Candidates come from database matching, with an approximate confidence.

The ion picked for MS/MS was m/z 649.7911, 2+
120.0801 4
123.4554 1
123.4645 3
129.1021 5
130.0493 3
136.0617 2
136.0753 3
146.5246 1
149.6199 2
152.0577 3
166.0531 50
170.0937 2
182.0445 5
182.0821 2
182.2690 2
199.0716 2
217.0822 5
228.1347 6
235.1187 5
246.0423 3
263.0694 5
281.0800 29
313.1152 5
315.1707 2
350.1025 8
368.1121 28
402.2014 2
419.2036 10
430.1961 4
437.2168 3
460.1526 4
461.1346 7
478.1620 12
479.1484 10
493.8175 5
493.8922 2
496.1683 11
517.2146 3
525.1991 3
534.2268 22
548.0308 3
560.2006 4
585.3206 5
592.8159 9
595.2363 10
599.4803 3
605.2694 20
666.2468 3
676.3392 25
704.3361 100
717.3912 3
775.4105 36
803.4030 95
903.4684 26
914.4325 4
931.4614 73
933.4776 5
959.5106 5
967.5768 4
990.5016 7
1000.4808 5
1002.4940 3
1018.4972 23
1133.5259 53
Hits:
1. RFDDAVVQSDM[Oxidation] 0.99
Modifications: oxidation on M11
Calculated mass: 1297.5609 Da
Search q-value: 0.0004
Observed mass: 1297.568 Da
Assignments: [(120.0801, "F immonium"), (166.0531, "y1"), (217.0822, "y2-CH4SO"), (228.1347, "internal VQ"), (263.0694, "y2-H2O"), (281.0800, "y2"), (350.1025, "y3-H2O"), (368.1121, "y3"), (402.2014, "b7 2+"), (419.2036, "b3"), (430.1961, "internal VQSD"), (478.1620, "y4-H2O"), (479.1484, "y4-NH3"), (496.1683, "y4"), (534.2268, "b4"), (595.2363, "y5"), (605.2694, "b5"), (676.3392, "a6"), (704.3361, "b6"), (775.4105, "a7"), (803.4030, "b7"), (903.4684, "a8"), (914.4325, "b8-NH3"), (931.4614, "b8"), (990.5016, "a9"), (1000.4808, "b9-H2O"), (1018.4972, "b9"), (1133.5259, "b10")]

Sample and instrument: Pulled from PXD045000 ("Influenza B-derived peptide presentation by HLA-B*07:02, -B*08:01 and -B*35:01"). The biological material was derived from Homo sapiens. Cryomilled cell lysis, HLA-I immunoaffinity purification with W6/32, acid elution, RP-HPLC fractionation pooled into 9 pools, iRT peptides spiked; DDA LC-MS/MS on Q Exactive Plus. No protease digestion was performed before the peptides were measured.